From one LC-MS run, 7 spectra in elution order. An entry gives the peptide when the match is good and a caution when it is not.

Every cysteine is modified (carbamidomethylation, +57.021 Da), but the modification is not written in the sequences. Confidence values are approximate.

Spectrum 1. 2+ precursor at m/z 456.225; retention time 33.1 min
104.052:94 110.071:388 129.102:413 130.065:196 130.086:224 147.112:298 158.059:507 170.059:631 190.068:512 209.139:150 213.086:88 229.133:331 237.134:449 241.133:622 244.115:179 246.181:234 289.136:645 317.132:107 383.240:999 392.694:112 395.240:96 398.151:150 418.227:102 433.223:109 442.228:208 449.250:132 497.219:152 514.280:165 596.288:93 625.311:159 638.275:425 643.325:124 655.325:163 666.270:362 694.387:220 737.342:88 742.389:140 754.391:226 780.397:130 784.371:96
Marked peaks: no ion series assigned
Proposed peptide: not identified

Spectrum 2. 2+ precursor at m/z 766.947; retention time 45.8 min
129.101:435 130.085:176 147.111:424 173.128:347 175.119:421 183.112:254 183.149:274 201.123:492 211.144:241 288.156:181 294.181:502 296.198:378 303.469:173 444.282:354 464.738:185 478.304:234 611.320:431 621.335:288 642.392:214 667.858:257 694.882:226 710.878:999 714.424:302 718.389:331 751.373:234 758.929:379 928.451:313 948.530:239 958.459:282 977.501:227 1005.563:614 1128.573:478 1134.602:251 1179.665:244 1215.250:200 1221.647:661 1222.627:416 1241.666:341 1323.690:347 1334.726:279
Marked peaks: no ion series assigned
Proposed peptide: not identified
A peptide near this m/z would explain some peaks: VTLSEGPHHVALFK (2+, m/z 767.92): y1 147.111, b2 201.123, y2 294.181, y4 478.304, y9 1005.563, b11 1128.573, y10 1134.602, b12 1241.666, y12 1334.726

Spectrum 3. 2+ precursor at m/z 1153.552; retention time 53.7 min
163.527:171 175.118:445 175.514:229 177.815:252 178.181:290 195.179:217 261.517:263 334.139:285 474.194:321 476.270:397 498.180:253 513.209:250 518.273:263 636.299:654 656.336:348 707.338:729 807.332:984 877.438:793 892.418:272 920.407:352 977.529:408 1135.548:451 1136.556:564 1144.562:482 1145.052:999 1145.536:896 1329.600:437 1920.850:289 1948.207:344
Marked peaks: no ion series assigned
Proposed peptide: not identified

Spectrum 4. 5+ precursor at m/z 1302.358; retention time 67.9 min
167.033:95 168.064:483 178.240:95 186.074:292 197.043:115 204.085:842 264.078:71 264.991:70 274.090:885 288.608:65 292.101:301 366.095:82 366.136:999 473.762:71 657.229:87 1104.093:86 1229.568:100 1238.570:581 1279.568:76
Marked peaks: no ion series assigned
Proposed peptide: not identified

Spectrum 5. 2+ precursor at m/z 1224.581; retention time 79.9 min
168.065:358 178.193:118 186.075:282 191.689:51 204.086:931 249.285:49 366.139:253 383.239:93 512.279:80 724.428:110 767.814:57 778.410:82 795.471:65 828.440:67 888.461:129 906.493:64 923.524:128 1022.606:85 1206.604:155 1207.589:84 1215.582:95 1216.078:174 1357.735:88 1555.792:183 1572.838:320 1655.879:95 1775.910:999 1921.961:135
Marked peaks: no ion series assigned
Proposed peptide: unidentified

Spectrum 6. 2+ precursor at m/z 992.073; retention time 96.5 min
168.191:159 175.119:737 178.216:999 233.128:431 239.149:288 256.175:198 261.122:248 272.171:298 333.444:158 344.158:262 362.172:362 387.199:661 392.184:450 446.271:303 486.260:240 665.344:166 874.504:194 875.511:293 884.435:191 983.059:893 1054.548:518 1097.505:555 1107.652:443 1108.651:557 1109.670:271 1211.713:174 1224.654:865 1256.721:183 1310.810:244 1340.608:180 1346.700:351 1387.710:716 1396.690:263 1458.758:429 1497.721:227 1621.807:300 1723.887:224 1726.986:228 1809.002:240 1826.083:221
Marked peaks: no ion series assigned
Proposed peptide: not identified

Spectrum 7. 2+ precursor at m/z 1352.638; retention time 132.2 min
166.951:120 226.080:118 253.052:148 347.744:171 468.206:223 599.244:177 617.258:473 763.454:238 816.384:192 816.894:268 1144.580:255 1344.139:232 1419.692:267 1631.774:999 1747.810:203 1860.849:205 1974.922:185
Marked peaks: no ion series assigned
Proposed peptide: unknown

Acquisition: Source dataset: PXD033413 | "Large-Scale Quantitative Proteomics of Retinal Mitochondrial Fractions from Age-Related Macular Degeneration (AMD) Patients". Taxon: Homo sapiens. The protein sample was treated with trypsin for digestion. Tandem mass spectra were obtained on Orbitrap Fusion Lumos.